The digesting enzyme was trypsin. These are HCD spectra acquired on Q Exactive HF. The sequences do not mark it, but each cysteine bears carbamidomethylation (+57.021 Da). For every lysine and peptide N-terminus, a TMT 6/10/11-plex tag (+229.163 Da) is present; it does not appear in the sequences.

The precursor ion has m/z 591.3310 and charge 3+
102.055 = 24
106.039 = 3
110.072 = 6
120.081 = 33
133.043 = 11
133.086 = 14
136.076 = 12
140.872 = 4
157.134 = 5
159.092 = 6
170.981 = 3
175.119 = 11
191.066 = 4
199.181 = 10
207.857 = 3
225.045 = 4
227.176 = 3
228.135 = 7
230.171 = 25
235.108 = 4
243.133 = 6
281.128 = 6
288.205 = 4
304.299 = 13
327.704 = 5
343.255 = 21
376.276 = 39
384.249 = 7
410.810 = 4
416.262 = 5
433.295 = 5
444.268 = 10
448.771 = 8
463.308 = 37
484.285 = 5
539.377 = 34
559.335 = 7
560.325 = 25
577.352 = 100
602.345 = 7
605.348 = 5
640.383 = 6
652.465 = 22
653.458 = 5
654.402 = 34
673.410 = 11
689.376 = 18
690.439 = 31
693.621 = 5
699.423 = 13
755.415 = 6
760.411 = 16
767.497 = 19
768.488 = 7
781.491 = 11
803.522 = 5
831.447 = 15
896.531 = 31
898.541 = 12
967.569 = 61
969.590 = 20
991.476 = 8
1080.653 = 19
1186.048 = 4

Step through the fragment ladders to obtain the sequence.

The precursor has m/z 591.3310 and charge 3+, which gives a neutral mass of 1770.971 Da.

The y series is read from the C-terminus and starts from water plus a proton (19.018):
y1 175.119: +156.101 = R
y3 416.262: +241.143 = a gap that could be L/I + Q
y4 602.345: +186.083 = W
y5 689.376: +87.031 = S
y6 760.411: +71.035 = A
y7 831.447: +71.036 = A
y8 991.476: +160.029 = C(+57.02)
Remainder from the last y ion to MH+: 780.50 = residues not identified by this step

b fragments, read from the N-terminus, starting with one proton (1.007):
b1 343.255: +342.248 = L/I with the terminal +229.16
b3 539.377: +196.122 = a gap that could be P + V
b4 652.465: +113.088 = L/I

Between the cleavages of b 652.465 and y 991.476, by the precursor mass: 129.04 = E

What the steps support is L<196.122>LECAASW<241.143>R; they leave the rest open. Read L as L or I.

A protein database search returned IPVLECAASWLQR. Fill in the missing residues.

PV weighs 196.121, for the gap of 196.122.
LQ weighs 241.143, for the gap of 241.143.
Peptide mass: 1770.965 Da (calculated).

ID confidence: 99%
Labelled peaks:
539.377	b(3)
230.171	tag ion
102.055	immonium E
652.465	b(4)
343.255	b(1)
689.376	y(5)
760.411	y(6)
831.447	y(7)
133.043	immonium C(cam)
175.119	y(1)
991.476	y(8)
602.345	y(4)
159.092	immonium W
416.262	y(3)